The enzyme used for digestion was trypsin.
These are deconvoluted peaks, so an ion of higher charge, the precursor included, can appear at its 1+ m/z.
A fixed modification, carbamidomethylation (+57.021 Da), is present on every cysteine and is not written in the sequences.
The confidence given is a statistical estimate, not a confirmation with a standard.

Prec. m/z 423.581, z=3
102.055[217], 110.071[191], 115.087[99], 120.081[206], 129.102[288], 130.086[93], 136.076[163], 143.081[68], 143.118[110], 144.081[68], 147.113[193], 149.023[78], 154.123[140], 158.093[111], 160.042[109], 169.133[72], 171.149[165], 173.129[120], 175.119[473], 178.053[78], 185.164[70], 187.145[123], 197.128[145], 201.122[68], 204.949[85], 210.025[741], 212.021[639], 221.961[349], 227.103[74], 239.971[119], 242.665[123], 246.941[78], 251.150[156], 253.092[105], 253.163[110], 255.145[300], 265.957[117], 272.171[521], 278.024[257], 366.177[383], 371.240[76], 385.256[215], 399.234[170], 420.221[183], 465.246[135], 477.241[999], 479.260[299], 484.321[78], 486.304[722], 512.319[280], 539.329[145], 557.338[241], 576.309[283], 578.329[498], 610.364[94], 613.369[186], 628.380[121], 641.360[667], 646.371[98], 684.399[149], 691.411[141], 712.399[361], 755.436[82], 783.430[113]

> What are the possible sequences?
  IRELEAATLPR | 0.99

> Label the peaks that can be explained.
[(486.30, "y4"), (641.36, "b5"), (272.17, "y2"), (578.33, "y10(2+)"), (175.12, "y1"), (712.40, "b6"), (255.15, "y2-NH3"), (512.32, "b4"), (557.34, "y5"), (102.06, "imm(E)"), (385.26, "y3"), (613.37, "a5"), (399.23, "b3"), (684.40, "a6"), (539.33, "y5-H2O"), (628.38, "y6"), (783.43, "b7"), (158.09, "y1-NH3"), (253.16, "b2-NH3"), (610.36, "y6-H2O"), (755.44, "a7"), (484.32, "a4"), (371.24, "a3")]

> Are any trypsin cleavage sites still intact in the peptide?
Number missed: 1, directly after R2.

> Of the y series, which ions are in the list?
y1, y2, y3, y4, y5, y6 and y10.

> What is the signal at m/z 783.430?
The ion b7 gives the peak at m/z 783.430; it corresponds to the first 7 residues (IRELEAA), charge 1+.

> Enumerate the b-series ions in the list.
b3, b4, b5, b6 and b7.